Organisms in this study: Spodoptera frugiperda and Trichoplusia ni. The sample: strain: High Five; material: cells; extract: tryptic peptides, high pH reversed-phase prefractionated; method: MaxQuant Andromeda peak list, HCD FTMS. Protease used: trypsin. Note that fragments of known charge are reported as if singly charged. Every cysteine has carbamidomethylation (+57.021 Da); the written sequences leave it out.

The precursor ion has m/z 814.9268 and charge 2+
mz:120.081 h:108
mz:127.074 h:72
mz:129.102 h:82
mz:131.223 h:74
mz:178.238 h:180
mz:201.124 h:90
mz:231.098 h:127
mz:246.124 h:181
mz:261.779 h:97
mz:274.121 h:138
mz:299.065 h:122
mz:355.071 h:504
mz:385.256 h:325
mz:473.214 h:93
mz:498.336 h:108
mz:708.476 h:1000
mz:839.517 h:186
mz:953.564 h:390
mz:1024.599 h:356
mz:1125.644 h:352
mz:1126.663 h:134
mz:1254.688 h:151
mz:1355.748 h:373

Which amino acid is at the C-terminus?
Arginine (R)

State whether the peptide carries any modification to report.
None.

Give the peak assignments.
385.256 = y3, 498.336 = y4, 708.476 = y6, 839.517 = y7, 953.564 = y8, 1024.599 = y9, 1125.644 = y10, 1254.688 = y11, 1355.748 = y12, 274.121 = b2, 246.124 = a2, 231.098 = int. TE

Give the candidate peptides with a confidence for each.
SWTETANMPILPIR
Probability: 99%

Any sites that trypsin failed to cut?
None were missed.

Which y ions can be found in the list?
y3, y4, y6, y7, y8, y9, y10, y11 and y12.

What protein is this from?
Deformed epidermal autoregulatory factor 1-like (LOC113499715, A0A7E5W625, Trichoplusia ni), residues 142 to 155.

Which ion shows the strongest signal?
The ion y6 accounts for m/z 708.476: the last 6 residues (PILPIR), charge 1+.